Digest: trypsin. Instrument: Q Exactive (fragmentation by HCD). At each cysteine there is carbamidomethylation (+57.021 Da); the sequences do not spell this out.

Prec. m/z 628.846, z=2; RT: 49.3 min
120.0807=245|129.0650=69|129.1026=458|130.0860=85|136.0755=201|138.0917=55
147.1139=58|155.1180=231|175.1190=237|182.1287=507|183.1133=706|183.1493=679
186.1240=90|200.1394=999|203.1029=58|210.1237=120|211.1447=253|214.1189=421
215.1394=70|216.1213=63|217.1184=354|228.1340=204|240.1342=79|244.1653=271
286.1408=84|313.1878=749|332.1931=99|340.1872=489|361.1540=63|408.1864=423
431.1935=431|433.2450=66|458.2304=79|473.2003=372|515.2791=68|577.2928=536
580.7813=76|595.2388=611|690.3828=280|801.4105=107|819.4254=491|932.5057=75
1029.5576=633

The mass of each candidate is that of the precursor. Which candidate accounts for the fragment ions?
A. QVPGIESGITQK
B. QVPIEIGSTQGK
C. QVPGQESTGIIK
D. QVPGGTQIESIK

B

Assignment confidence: 99%
Peaks accounted for:
129.1026  y1-H2O
130.0860  y1-NH3
147.1139  y1
186.1240  y2-H2O
200.1394  a2
210.1237  b2-H2O
228.1340  b2
332.1931  y3
340.1872  internal-PIE
433.2450  y4
515.2791  y10(2+)
577.2928  y6
690.3828  y7
801.4105  y8-H2O
819.4254  y8
932.5057  y9
1029.5576  y10